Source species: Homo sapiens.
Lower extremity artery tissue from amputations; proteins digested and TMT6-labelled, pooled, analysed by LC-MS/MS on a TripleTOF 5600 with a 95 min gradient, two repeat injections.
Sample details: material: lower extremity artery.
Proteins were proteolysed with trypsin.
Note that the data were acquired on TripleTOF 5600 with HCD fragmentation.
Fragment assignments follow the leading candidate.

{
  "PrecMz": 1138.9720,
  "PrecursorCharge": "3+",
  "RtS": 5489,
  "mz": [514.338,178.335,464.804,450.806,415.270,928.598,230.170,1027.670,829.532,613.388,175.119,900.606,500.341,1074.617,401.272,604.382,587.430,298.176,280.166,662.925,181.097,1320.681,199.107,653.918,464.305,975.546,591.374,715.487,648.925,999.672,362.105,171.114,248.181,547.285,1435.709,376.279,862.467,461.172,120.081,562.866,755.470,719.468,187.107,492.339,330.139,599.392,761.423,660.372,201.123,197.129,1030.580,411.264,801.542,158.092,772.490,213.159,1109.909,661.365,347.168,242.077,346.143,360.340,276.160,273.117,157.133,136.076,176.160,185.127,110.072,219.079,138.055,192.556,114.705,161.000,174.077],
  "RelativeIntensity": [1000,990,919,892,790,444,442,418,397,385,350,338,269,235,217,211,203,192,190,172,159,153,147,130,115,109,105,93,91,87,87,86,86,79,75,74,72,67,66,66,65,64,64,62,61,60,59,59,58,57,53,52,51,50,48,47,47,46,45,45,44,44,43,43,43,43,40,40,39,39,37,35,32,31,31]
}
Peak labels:
157.13	int(LA-CO)
158.09	y1-NH3
171.11	int(LG)
175.12	y1
181.10	int(PT-H2O)
185.13	int(LA)
197.13	int(VP)
199.11	int(PT)
201.12	int(TV)
213.16	int(VL)
230.17	whole tag
273.12	y2-NH3
280.17	int(VPT-H2O)
298.18	int(VPT)
330.14	y3-NH3
346.14	int(VDM)
347.17	y3
362.11	int(DMD)
411.26	int(PTVL)
415.27	b3 2+
461.17	int(DVDM)
464.80	b4 2+
514.34	b5 2+
547.29	y5
562.87	b6 2+
587.43	b1
604.38	b7-H2O 2+
613.39	b7 2+
653.92	b8-H2O 2+
660.37	y6
662.93	b8 2+
715.49	b2
719.47	b9 2+
761.42	y7
801.54	a3
829.53	b3
862.47	y8
900.61	a4
928.60	b4
975.55	y9
999.67	a5
1027.67	b5
1074.62	y10
1320.68	y12
1435.71	y13
Sequences that fit: {"(tmt)-K(tmt)QNVVPTVLALGSDVDMDVLTTLSLGDR": 0.99}
Formula: C143[13C]8H258N36[15N]2O48S; Error: +2.8 ppm; Share of listed intensity explained: 70%; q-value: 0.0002; Protein: Collagen alpha-2(VI) chain (COL6A2, P12110); Location: 966-993; Precursor neutral mass: 3413.894 Da